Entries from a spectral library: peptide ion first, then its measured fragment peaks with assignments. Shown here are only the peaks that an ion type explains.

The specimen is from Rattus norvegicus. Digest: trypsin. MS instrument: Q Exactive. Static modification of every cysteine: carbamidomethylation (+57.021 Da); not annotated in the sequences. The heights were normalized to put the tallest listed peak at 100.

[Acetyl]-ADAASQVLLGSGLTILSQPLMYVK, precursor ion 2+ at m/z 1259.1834
	147.112 ... 7% "y1+"
	211.144 ... 7% "int(PL)"
	216.097 ... 6% "int(SQ)"
	229.082 ... 7% "b2+"
	246.181 ... 7% "y2+"
	272.124 ... 9% "a3+"
	300.118 ... 63% "b3+"
	342.183 ... 9% "int(PLM)"
	371.153 ... 90% "b4+"
	409.245 ... 17% "y3+"
	440.176 ... 18% "b5-H2O+"
	458.189 ... 32% "b5+"
	540.278 ... 9% "y4+"
	568.231 ... 19% "b6-H2O+"
	586.241 ... 31% "b6+"
	604.316 ... 6% "int(PLMYV)"
	685.311 ... 100% "b7+"
	750.425 ... 57% "y6+"
	798.402 ... 34% "b8+"
	861.445 ... 8% "y7-NH3+"
	911.476 ... 11% "b9+"
	965.509 ... 16% "y8+"
	1078.592 ... 16% "y9+"
	1292.730 ... 8% "y11+"
	1462.821 ... 8% "y13+"
	1606.888 ... 21% "y15+"
	1719.958 ... 6% "y16+"
	1720.970 ... 7% "y16+ isotope"
Estimated confidence: confident, 99%